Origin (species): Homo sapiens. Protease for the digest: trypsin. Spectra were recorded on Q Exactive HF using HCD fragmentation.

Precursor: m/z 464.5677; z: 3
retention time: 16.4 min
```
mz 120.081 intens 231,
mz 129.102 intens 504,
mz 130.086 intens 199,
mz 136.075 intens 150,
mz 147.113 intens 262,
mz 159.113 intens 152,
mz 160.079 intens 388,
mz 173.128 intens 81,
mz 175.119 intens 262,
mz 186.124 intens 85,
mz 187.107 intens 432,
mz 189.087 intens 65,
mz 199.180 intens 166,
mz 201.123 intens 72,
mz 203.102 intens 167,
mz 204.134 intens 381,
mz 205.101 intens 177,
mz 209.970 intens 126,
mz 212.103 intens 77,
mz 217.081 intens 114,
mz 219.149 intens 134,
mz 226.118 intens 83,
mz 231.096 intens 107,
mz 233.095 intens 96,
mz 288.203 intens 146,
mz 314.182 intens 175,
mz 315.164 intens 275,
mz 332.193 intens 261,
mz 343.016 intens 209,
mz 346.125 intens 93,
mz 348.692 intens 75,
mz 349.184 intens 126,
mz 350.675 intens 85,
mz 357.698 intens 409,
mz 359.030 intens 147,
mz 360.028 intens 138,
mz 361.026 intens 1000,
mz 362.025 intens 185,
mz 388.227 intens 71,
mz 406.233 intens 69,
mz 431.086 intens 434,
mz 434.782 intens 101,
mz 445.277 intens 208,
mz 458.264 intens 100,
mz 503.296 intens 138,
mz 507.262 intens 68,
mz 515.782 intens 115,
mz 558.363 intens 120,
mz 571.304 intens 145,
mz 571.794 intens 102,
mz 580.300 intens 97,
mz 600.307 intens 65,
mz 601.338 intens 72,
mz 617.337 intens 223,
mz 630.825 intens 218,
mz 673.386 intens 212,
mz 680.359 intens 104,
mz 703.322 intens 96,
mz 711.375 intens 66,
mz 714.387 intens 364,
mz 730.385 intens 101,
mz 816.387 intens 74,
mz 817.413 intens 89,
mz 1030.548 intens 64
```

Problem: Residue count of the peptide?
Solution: 12 amino acid residues.

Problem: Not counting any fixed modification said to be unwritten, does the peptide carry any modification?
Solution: No, none to report.

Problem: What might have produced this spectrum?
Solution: MTEDNKDLIQGK
P(correct): 0.99

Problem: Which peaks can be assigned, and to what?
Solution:
  147.113 y1
  204.134 y2
  332.193 y3
  445.277 y4
  558.363 y5
  673.386 y6
  458.264 y8^2+
  1030.548 y9
  515.782 y9^2+
  580.300 y10^2+
  630.825 y11^2+
  233.095 b2
  129.102 y1-H2O
  130.086 y1-NH3
  186.124 y2-H2O
  187.107 y2-NH3
  314.182 y3-H2O
  315.164 y3-NH3
  507.262 y9-NH3^2+
  571.794 y10-NH3^2+
  205.101 a2
  346.125 int(TED)

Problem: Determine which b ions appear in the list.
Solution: b2.

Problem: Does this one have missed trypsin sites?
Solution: The missed-cleavage count is 1, with no cut after K6.